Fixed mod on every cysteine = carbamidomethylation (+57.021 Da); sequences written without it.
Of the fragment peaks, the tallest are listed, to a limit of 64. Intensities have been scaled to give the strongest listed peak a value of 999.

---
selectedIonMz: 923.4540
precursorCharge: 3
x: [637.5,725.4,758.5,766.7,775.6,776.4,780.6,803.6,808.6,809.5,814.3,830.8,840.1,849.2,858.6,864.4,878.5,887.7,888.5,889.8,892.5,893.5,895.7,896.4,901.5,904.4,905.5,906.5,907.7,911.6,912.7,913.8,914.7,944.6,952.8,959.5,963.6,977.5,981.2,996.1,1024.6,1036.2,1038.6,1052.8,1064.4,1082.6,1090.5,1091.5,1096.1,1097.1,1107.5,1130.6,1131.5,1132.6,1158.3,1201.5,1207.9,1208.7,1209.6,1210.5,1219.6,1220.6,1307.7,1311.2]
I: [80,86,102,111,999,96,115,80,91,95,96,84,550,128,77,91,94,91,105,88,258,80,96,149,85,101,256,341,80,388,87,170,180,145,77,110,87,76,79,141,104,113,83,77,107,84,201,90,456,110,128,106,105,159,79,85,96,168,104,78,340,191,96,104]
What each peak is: 725.4 is y6, 911.6 is y7 +W, 1024.6 is y8 +L, 775.6 is y13²⁺, 840.1 is y14²⁺ +E, 896.4 is y15²⁺ +L, 996.1 is y17²⁺ +QA, 1052.8 is y18²⁺ +L, 1096.1 is y19²⁺ +S, 906.5 is b8, 977.5 is b9 +A, 1090.5 is b10 +L, 1219.6 is b11 +E, 808.6 is b15²⁺, 959.5 is b9-H2O, 1201.5 is b11-H2O, 912.7 is y7 iso1, 1091.5 is b10 iso1, 1220.6 is b11 iso1
Peptide candidates:
#1 SLYDVSLQALEPQNGELWSNDVYK (prob. 90%)
Molecular formula: C124H186N30O42; Theoretical neutral mass: 2767.3341 Da; Explained intensity: 48%; Bonds covered: 11 of 23; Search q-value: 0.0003; Precursor neutral mass: 2767.340 Da; Stretches of unproven order: S1-V5, P12-G15, S19-K24

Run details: The sample is from Magallana gigas. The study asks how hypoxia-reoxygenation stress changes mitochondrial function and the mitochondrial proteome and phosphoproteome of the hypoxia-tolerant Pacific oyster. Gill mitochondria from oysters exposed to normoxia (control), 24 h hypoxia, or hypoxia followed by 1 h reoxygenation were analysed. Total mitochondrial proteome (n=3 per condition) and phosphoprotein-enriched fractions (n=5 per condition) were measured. Recorded for this sample: material: gill mitochondria; extract: phosphoprotein-enriched mitochondrial proteins. Digest: trypsin. The fragment scans are low resolution (about ±0.5 m/z).